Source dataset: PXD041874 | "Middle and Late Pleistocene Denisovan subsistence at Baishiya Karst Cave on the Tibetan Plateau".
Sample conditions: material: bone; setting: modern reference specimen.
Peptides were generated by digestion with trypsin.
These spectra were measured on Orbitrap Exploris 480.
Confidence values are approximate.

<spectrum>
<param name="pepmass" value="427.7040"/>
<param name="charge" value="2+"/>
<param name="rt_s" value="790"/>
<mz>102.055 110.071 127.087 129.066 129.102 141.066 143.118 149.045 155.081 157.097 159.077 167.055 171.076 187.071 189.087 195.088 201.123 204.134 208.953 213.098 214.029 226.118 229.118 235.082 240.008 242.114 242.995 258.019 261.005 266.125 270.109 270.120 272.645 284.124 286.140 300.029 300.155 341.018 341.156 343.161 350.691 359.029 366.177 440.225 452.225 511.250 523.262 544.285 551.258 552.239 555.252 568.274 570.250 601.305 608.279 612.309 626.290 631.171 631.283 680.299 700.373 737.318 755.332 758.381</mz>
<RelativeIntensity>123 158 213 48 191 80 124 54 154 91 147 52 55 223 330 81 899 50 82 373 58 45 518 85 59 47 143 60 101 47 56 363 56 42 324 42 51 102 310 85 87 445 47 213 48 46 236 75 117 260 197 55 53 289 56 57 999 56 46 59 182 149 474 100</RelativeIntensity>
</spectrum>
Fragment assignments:
- y(2) +HG, 213.098
- y(3) +G, 270.120
- y(4) +A, 341.156
- y(5) +V, 440.225
- y(6) +D, 555.252
- y(7) +A, 626.290
- y(8) +E, 755.332
- b(2) +VE, 229.118
- b(3) +A, 300.155
- y(2)-H2O, 195.088
- y(7)-H2O, 608.279
- y(8)-H2O, 737.318
- a(2), 201.123
- AG internal, 129.066
- AD-CO internal, 159.077
- AD internal, 187.071
- AGH internal, 266.125
- ADV internal, 286.140
- DVAG internal, 343.161
- E immonium, 102.055
- H immonium, 110.071
Rank 1: VEADVAGHG (confidence 99%)
Monoisotopic mass: 853.3930 Da | Precursor error: +0.5 ppm | Backbone bonds with an ion: 7 of 8 | Protein match: Nitrite reductase MB (MB, A0A8C6E0P9) | Protein positions: 65-73 | Observed mass: 853.393 Da